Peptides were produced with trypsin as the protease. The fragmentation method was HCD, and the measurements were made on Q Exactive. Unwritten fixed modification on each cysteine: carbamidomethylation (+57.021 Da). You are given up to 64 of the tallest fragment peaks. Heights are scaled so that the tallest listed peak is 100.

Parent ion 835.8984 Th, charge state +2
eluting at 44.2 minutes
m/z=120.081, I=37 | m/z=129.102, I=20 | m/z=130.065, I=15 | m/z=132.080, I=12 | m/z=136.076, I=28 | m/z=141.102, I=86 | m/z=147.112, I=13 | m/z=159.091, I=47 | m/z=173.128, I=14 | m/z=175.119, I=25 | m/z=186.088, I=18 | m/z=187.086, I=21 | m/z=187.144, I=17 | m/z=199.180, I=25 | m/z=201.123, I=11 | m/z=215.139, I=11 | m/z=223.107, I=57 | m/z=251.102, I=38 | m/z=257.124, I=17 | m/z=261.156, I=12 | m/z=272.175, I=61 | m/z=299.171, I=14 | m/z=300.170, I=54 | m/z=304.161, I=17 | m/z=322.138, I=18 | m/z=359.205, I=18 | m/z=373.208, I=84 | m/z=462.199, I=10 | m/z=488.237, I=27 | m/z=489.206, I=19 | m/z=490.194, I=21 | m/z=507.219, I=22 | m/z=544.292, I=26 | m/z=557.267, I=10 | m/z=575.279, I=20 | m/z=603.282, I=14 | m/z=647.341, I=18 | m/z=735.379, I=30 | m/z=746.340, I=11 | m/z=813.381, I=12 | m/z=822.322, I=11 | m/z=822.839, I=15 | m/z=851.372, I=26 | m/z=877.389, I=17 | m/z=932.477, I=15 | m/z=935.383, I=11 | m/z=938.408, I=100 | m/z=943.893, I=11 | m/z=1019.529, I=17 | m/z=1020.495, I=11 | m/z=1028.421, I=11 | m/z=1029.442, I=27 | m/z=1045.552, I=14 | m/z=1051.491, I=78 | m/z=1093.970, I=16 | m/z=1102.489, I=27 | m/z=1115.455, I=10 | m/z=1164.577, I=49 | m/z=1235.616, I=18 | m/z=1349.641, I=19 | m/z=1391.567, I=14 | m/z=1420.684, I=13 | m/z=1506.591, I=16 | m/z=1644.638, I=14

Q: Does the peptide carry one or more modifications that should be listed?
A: None.

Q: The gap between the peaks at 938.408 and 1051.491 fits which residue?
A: The observed gap, 113.083, agrees with the residue mass of leucine or isoleucine (L/I), 113.084.

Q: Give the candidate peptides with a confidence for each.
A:
1. SYANALISSFEDPEK, confident, 99%

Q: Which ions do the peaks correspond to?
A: 120.081 is immonium F, 129.102 is y1-H2O, 136.076 is immonium Y, 147.112 is y1, 173.128 is int. IS-CO, 186.088 is int. AN, 201.123 is int. IS, 223.107 is a2, 251.102 is b2, 257.124 is int. ANA, 299.171 is int. NAL, 322.138 is b3, 373.208 is y3, 488.237 is y4, 489.206 is b5-H2O, 490.194 is b5-NH3, 507.219 is b5, 603.282 is b6-NH3, 746.340 is y6-H2O, 851.372 is y7, 938.408 is y8, 1051.491 is y9, 1164.577 is y10, 1235.616 is y11, 1420.684 is y13

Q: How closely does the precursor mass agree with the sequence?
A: The error is -0.8 ppm, given a calculated m/z of 835.8990.